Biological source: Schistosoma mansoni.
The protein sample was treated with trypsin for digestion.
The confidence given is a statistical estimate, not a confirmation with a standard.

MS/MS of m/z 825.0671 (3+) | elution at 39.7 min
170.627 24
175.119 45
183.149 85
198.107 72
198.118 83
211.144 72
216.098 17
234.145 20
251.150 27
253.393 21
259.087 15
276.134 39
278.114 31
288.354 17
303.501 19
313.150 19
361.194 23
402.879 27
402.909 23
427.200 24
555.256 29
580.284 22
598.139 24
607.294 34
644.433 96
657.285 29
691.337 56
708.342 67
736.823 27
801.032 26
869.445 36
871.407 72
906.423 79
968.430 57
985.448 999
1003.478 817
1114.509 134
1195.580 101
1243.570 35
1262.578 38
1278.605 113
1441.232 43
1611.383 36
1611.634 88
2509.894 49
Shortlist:
#1 HLQNNTYNPLFQPSQNQQSSK: 99%
Mods: none
Chemical formula: C106H161N33O36
Theoretical neutral mass: 2472.1782 Da
Share of listed intensity explained: 76%
Bonds covered: 10 of 20
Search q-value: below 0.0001
Protein match: RNA helicase (A0A3Q0KHA0)
Residues: 631-651
Precursor neutral mass: 2472.179 Da
Residues the ladder does not order: H1-L2, Q3-N5, P9-L10, F11-Q12, S14-Q15, N16-S19, S20-K21
Fragment assignments: 183.149 -> int PL-CO, 211.144 -> int PL, 216.098 -> int NT, 234.145 -> y2, 251.150 -> b2, 276.134 -> int FQ, 278.114 -> int YN, 313.150 -> int QPS, 361.194 -> b3-H2O, 427.200 -> b7-H2O(2+), 555.256 -> int PSQNQ, 607.294 -> b5, 691.337 -> y6, 708.342 -> b6, 871.407 -> b7, 906.423 -> y8, 968.430 -> b8-NH3, 985.448 -> b8, 1003.478 -> y9, 1114.509 -> y10-NH3, 1195.580 -> b10, 1278.605 -> y11